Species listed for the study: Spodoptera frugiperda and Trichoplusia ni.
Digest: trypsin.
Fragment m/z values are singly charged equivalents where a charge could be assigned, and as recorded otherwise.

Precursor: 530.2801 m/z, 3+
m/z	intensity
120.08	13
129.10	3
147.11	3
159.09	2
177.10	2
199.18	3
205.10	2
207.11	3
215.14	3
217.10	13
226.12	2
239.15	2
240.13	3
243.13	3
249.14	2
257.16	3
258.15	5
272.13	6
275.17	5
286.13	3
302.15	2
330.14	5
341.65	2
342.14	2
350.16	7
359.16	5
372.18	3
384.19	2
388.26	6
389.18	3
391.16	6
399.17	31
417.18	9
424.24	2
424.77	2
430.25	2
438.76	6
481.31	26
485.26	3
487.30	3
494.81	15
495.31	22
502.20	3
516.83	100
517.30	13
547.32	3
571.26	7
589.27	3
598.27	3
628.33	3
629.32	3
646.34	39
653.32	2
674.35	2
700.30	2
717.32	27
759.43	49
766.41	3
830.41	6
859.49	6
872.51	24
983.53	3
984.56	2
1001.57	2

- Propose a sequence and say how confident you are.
  M[+15.9949]KDPTQILEELQK 99%

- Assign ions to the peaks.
  y1 (147.11), y2 (275.17), y3 (388.26), y4 (517.30), y5 (646.34), y6 (759.43), y7 (872.51), b3 (391.16), b5 (589.27), b6 (717.32), b6(2+) (359.16), b7 (830.41), y1-H2O (129.10), y2-H2O (257.16), y2-NH3 (258.15), y5-H2O (628.33), y5-NH3 (629.32), y8-NH3 (983.53), b5-H2O (571.26), b5-H2O(2+) (286.13), b6-CH4SO (653.32), b6-NH3 (700.30), b6-H2O(2+) (350.16), b7-CH4SO (766.41), int. LEE (372.18), int. ILEE (485.26)

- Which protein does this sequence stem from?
  WW domain-binding protein 11 (LOC118272806, A0A9R0EE27, Spodoptera frugiperda), residues 47 to 59 (other genes whose proteins hold it: 2).

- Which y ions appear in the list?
  y1, y2, y3, y4, y5, y6 and y7.

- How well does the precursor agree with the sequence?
  Since the calculated m/z is 530.2799, the error works out to +0.4 ppm.

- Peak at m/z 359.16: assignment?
  For m/z 359.16, the assignment is b6(2+): the first 6 residues (MKDPTQ), charge 2+.